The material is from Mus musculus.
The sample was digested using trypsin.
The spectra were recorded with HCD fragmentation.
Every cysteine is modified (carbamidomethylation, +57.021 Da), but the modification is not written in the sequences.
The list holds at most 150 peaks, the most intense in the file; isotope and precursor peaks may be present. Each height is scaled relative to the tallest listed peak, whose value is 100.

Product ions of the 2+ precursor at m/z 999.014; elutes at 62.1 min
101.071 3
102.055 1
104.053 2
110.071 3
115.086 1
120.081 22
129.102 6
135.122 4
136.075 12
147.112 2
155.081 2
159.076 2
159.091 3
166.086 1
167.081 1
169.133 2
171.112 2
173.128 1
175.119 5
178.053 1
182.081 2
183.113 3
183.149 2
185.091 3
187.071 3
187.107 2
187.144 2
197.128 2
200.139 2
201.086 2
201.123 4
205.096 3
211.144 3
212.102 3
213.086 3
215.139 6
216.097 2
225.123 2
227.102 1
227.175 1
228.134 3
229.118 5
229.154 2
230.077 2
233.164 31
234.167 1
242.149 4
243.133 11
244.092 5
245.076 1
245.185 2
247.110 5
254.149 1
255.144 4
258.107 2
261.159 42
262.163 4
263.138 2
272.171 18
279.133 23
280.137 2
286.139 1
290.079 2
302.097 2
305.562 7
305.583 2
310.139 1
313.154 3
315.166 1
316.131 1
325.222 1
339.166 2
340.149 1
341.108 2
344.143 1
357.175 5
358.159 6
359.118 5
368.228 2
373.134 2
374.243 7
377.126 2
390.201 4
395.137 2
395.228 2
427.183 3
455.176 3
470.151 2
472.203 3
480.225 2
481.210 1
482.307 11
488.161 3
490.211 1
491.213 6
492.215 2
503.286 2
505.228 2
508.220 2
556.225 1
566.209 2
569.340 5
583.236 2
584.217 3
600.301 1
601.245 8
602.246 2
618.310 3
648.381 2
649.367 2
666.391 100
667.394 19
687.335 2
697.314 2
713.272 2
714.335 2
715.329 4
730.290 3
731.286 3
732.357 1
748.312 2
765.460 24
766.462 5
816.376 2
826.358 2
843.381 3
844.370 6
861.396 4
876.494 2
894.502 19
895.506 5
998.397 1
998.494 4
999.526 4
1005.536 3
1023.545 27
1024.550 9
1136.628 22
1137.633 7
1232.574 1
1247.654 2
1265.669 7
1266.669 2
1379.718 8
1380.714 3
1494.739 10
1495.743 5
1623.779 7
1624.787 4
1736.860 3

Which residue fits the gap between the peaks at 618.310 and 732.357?
Spacing 114.047 -> asparagine (N), residue mass 114.043.

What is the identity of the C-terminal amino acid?
Arginine [R].

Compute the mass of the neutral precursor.
Result 1996.013 Da; calc: (m/z − 1.00728) × 2.

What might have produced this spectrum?
LFLEDNELEEVPSPLPR
Confidence: confident

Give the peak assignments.
666.391 (y6) | 261.159 (b2) | 233.164 (a2) | 1023.545 (y9) | 765.460 (y7) | 1136.628 (y10) | 120.081 (Imm-F) | 894.502 (y8) | 667.394 (y6 13C) | 272.171 (y2) | 243.133 (int. LE) | 482.307 (y4) | 1494.739 (y13) | 1024.550 (y9 13C) | 1379.718 (y12) | 1137.633 (y10 13C) | 374.243 (b3) | 1623.779 (y14) | 1265.669 (y11) | 844.370 (b7-NH3) | 358.159 (int. LED) | 215.139 (int. LE-CO) | 766.462 (y7 13C) | 359.118 (int. EDN) | 1495.743 (y13 13C) | 175.119 (y1) | 357.175 (int. NEL) | 895.506 (y8 13C) | 229.118 (int. EV) | 569.340 (y5) | 244.092 (int. NE) | 861.396 (b7) | 715.329 (b6-NH3) | 1624.787 (y14 13C) | 201.123 (int. EV-CO) | 262.163 (b2 13C) | 255.144 (y2-NH3) | 390.201 (int. FLE) | 472.203 (int. LEDN) | 1005.536 (y9-H2O) | 1380.714 (y12 13C) | 211.144 (int. PL) | 843.381 (b7-H2O) | 488.161 (int. EDNE) | 618.310 (b5) | 185.091 (int. PS) | 1736.860 (y15) | 216.097 (int. NE-CO) | 368.228 (y3-NH3) | 505.228 (int. FLED) | 395.228 (int. PSPL) | 183.149 (int. PL-CO) | 649.367 (y6-NH3) | 197.128 (int. VP) | 341.108 (int. EDN-H2O) | 230.077 (int. DN) | 1247.654 (y11-H2O) | 876.494 (y8-H2O) | 225.123 (int. LE-H2O) | 169.133 (int. VP-CO) | 503.286 (b4) | 1266.669 (y11 13C) | 648.381 (y6-H2O) | 339.166 (int. NEL-H2O) | 340.149 (int. LED-H2O) | 732.357 (b6) | 167.081 (int. PS-H2O) | 102.055 (Imm-E) | 245.076 (int. ED) | 1232.574 (b10) | 234.167 (a2 13C) | 600.301 (b5-H2O)

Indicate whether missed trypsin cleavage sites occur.
No.

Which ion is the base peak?
m/z 666.391 is identified as y6, representing the last 6 residues (PSPLPR), charge 1+.

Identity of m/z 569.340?
The ion y5 gives the peak at m/z 569.340; it corresponds to the last 5 residues (SPLPR), charge 1+.

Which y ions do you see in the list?
y1, y2, y4, y5, y6, y7, y8, y9, y10, y11, y12, y13, y14 and y15.